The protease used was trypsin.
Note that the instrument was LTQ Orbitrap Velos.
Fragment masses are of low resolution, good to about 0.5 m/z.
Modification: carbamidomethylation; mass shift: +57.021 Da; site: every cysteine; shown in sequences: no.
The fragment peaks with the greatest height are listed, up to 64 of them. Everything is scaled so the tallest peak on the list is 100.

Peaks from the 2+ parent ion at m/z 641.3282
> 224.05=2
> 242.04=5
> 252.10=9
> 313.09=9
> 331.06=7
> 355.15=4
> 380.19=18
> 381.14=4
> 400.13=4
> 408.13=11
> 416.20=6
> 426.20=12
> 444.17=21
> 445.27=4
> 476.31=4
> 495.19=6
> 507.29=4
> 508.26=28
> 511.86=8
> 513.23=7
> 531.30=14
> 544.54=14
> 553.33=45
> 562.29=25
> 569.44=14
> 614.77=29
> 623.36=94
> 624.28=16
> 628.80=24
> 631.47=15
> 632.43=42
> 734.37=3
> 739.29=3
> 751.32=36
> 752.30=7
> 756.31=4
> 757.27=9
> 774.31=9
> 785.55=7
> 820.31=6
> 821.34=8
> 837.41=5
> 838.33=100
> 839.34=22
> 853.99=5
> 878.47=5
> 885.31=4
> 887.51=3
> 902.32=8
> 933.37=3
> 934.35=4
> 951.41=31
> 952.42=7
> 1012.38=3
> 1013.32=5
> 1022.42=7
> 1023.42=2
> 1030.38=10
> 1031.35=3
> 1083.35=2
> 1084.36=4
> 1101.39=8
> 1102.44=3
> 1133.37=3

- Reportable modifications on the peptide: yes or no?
  Yes, this peptide has a heavy SILAC label on R12.

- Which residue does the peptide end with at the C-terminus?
  That is arginine (R).

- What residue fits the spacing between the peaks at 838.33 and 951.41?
  Gap: 113.08 | Match: leucine or isoleucine (L/I) | Residue mass: 113.08

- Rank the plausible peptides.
  #1 ASTALSNEQQAR[Label:13C(6)] [99%]

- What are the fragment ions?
  242.04 is b3-H2O+, 252.10 is y2+, 313.09 is b4-H2O+, 331.06 is b4+, 380.19 is y3+, 381.14 is y3+ iso1, 416.20 is a5+, 426.20 is b5-H2O+, 444.17 is b5+, 445.27 is b5+ iso1, 476.31 is y8++, 508.26 is y4+, 511.86 is y9++, 513.23 is b6-H2O+, 531.30 is b6+, 553.33 is y10-H2O++, 562.29 is y10++, 632.43 is precursor-H2O++, 734.37 is y6-NH3+, 751.32 is y6+, 752.30 is y6+ iso1, 756.31 is b8-H2O+, 757.27 is b8-NH3+, 774.31 is b8+, 820.31 is y7-H2O+, 821.34 is y7-NH3+, 838.33 is y7+, 839.34 is y7+ iso1, 885.31 is b9-NH3+, 902.32 is b9+, 933.37 is y8-H2O+, 934.35 is y8-NH3+, 951.41 is y8+, 952.42 is y8+ iso1, 1012.38 is b10-H2O+, 1013.32 is b10-NH3+, 1022.42 is y9+, 1023.42 is y9+ iso1, 1030.38 is b10+, 1031.35 is b10+ iso1, 1083.35 is b11-H2O+, 1084.36 is b11-NH3+, 1101.39 is b11+, 1102.44 is b11+ iso1

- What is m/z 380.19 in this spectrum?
  At m/z 380.19: y3+, corresponding to the last 3 residues (QAR), charge 1+.